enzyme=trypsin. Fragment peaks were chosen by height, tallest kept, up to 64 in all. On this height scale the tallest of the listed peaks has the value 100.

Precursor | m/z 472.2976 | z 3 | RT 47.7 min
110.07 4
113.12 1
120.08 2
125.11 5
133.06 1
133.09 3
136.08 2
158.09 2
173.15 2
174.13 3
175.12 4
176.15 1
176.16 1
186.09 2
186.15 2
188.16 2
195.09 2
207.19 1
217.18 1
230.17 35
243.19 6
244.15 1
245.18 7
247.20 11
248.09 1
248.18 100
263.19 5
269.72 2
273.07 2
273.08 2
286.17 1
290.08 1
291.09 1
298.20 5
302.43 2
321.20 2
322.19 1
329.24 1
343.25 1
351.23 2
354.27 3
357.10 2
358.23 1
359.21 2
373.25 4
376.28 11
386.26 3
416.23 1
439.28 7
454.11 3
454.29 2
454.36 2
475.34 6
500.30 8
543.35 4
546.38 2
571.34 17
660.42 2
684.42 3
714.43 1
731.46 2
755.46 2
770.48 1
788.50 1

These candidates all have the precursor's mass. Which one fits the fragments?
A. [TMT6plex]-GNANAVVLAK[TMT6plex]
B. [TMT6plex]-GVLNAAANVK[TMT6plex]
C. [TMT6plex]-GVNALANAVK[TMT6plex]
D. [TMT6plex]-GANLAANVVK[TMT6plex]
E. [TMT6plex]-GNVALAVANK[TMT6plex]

Option: C; peptide: [TMT6plex]-GVNALANAVK[TMT6plex].

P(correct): 99%
Interpreted peaks: {"cleaved tag": 230.17, "y1": 376.28, "b2": 386.26, "y2": 475.34, "b3": 500.30, "a4": 543.35, "y3": 546.38, "b4": 571.34, "y4": 660.42, "b5": 684.42, "y5-NH3": 714.43, "y5": 731.46, "b6": 755.46}